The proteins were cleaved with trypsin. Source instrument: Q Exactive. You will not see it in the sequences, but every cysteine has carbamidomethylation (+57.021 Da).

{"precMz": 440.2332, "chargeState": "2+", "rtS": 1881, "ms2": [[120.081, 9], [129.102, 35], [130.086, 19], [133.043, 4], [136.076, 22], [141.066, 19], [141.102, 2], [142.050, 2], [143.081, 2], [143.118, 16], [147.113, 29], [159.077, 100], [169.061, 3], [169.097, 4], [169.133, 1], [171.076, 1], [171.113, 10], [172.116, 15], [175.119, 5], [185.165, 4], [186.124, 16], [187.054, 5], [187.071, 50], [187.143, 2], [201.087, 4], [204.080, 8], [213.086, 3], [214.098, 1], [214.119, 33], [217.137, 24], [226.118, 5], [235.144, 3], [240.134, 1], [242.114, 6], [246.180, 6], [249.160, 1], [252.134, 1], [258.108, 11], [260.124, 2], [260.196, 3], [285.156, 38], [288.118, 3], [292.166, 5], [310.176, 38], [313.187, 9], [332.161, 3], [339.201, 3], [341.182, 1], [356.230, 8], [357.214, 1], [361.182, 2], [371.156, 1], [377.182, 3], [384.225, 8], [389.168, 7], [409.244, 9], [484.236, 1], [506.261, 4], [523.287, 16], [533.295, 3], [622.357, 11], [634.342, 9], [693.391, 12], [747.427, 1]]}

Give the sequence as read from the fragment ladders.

At charge 2+, a precursor m/z of 440.2332 gives a neutral mass of 878.452 Da.

y ions read from the C-terminal end; the starting point is water plus a proton (19.018):
y1 147.113: +128.095 = K
y2 310.176: +163.063 = Y
y3 409.244: +99.068 = V
y4 523.287: +114.043 = N
y5 622.357: +99.070 = V
y6 693.391: +71.034 = A
Delta (MH+ - last y): 186.07 = a gap that fits W, or A + D, or E + G (order open)

b series, read from the N-terminus, beginning at a proton (1.007):
b 187.071: +186.064 = a gap that fits W, or A + D, or E + G (order open)
b 258.108: +71.037 = A

These singly charged ions give only part of the sequence: [gap 186.064]AVNVYK.

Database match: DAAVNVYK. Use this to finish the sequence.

DA weighs 186.064, for the gap of 186.064.
Total: 878.450 Da calculated, 878.452 Da from the precursor.

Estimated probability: 0.99
Annotated peaks: y1-H2O (129.102); y1-NH3 (130.086); Y immonium (136.076); internal AA (143.081); internal AV-CO (143.118); y1 (147.113); a2 (159.077); b2-H2O (169.061); internal AV (171.113); internal VN-CO (186.124); b2 (187.071); internal VN (214.119); b3 (258.108); internal AVN (285.156); y2-H2O (292.166); y2 (310.176); internal VNV (313.187); internal NVY (377.182); internal AVNV (384.225); y3 (409.244); y4-NH3 (506.261); y4 (523.287); y5 (622.357); y6 (693.391)